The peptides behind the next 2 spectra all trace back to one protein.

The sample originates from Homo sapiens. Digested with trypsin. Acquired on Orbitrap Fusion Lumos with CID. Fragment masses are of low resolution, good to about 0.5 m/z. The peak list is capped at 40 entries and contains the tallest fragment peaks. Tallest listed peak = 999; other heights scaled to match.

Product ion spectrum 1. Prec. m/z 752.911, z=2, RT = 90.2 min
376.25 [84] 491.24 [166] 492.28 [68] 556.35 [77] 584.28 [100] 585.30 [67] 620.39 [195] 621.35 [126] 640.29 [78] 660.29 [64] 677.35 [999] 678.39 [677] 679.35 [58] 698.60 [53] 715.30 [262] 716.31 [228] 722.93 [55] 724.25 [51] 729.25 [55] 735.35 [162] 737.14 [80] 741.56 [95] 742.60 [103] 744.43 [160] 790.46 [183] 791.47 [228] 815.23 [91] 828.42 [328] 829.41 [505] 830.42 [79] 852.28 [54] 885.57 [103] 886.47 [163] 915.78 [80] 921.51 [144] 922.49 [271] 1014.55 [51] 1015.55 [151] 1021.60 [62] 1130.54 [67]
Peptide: LIEEVMIGEDK[+229.1629] - 99%
Fragment matches: y1 (376.25), y2 (491.24), y3 (620.39), y4 (677.35), y5 (790.46), y6 (921.51), b5 (584.28), b6 (715.30), b7 (828.42), b8 (885.57), b9 (1014.55), y4-NH3 (660.29), a5 (556.35), y2 M+1 (492.28)

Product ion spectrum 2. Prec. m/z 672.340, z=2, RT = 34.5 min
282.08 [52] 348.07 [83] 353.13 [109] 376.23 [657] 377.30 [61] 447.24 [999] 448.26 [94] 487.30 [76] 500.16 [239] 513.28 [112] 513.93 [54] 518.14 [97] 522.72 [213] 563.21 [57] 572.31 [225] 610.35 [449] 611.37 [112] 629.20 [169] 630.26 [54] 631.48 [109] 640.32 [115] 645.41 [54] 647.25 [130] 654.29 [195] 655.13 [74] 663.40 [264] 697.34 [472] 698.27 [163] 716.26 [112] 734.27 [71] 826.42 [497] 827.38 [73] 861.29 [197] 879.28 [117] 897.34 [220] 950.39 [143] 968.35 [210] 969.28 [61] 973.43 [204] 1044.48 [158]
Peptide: EAVAM[+15.9949]ESYAK[+229.1629] - 99%
Fragment matches: y1 (376.23), y2 (447.24), y3 (610.35), y4 (697.34), y5 (826.42), y6 (973.43), y6++ (487.30), y7 (1044.48), y7++ (522.72), y8++ (572.31), b5 (518.14), b6 (647.25), b7 (734.27), b8 (897.34), b9 (968.35), y7-H2O++ (513.93), y8-H2O++ (563.21), b3-H2O (282.08), b4-H2O (353.13), b5-H2O (500.16), b6-H2O (629.20), b7-H2O (716.26), b8-H2O (879.28), b9-H2O (950.39), prec-H2O++ (663.40), y1 M+1 (377.30), y2 M+1 (448.26), y3 M+1 (611.37), b6-H2O M+1 (630.26), y4 M+1 (698.27), y5 M+1 (827.38), b9 M+1 (969.28)

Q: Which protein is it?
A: T-complex protein 1 subunit beta (CCT2, P78371).

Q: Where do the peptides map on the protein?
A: LIEEVMIGEDK (348-358), EAVAMESYAK (432-441).

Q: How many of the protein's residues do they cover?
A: Out of 535 residues, 21; that is 4%.